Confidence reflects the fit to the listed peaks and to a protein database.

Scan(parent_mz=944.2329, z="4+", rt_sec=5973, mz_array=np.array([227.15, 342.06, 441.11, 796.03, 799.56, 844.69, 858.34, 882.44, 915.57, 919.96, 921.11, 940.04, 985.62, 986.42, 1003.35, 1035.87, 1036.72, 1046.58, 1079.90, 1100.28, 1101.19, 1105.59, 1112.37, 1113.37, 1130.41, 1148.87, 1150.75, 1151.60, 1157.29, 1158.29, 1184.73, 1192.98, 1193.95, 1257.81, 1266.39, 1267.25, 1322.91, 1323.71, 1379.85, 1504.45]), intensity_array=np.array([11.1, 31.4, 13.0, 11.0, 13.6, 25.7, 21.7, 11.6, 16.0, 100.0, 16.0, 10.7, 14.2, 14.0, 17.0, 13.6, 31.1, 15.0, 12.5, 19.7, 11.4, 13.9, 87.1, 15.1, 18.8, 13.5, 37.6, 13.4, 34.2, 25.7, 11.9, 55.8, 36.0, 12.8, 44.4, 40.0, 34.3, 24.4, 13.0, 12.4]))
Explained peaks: 919.96 y23+++, 1112.37 y28+++ or b10-H2O+, 1192.98 y20++, 1266.39 y21++, 1150.75 y29+++, 1322.91 y22++, 1157.29 y19++, 844.69 y21+++, 858.34 y7+, 1100.28 y18++, 1130.41 b10+, 1003.35 y25+++, 985.62 y16++, 799.56 y13++, 1035.87 y17++, 441.11 b4+, 1079.90 y27+++ or b19-H2O++, 1504.45 y25++, 882.44 y22+++, 940.04 parent-H2O++++
Sequence: VPEDPTQCFLLFANQTEKDIILREDLEELQAR
Confidence in the match: 0.90
Modifications: none; Error: +1.1 ppm; Explained intensity: 61%; Backbone bonds with an ion: 13 of 31; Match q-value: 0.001; From protein: NADH-cytochrome b5 reductase 1 (CYB5R1, Q9UHQ9); Position in protein: 201-232; Neutral mass: 3772.902 Da; Residues whose order the peaks leave open: V1-E3, P5-Q7, C8-F9, E17-D19, I20-D25, L26-R32

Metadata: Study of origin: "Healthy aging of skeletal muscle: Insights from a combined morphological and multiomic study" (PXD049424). The sample was taken from Homo sapiens. Conditions of this sample: material: skeletal muscle biopsy; clinical group: healthy (no neuromuscular disorder); extract: whole tissue protein lysate, tryptic digest. The peptides come from proteins digested with trypsin. These are HCD spectra acquired on Orbitrap Fusion Lumos. The fragment scans are low resolution (about ±0.5 m/z).